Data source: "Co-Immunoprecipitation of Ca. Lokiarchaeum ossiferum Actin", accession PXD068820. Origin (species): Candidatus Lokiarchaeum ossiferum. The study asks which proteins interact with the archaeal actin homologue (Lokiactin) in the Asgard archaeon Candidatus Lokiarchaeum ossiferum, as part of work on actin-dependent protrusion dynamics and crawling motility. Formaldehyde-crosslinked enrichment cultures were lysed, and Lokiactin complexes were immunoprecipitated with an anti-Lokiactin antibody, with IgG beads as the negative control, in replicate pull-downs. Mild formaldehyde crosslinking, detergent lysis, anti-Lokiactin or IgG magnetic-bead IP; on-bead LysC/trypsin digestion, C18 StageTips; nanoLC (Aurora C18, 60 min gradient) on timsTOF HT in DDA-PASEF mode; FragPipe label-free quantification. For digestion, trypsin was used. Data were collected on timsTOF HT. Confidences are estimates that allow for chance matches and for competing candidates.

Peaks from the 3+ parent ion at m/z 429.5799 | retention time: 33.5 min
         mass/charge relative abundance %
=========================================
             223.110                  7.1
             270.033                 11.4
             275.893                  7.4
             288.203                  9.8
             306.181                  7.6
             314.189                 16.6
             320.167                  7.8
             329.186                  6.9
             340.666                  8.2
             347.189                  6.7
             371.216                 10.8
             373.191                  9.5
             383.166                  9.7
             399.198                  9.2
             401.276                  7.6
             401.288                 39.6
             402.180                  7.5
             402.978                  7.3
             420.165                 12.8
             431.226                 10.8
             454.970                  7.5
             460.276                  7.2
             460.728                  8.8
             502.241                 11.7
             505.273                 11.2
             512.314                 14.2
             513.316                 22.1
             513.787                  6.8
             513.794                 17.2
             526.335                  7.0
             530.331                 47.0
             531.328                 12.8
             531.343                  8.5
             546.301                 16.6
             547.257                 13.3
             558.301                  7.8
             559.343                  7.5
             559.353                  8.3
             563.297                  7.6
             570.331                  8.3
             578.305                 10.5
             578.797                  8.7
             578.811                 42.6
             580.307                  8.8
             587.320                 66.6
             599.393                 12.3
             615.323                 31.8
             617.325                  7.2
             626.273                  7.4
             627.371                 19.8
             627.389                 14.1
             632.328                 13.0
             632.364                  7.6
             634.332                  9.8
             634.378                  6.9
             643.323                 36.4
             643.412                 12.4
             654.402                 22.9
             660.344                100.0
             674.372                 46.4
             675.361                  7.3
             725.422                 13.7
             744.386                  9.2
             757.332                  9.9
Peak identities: 288.20: y2+, 401.29: y3+, 530.33: y4+, 627.39: y5+, 314.19: y5++, 371.22: y6++, 513.79: y8++, 587.32: y9++, 546.30: b4+, 660.34: b5+, 512.31: y4-H2O+, 505.27: y8-NH3++, 578.81: y9-NH3++, 643.32: b5-NH3+
Sequence: LFRENPEIIR
Estimated confidence: confident, 99%
Elemental formula: C58H95N17O16 | Theoretical neutral mass: 1285.7143 Da | Mass error: +2.8 ppm | Intensity explained: 44% | Bonds covered: 7 of 9 | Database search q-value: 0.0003 | From protein: Serine--tRNA ligase (NEF87_002830, A0ABY6HSQ2) | Neutral mass: 1285.718 Da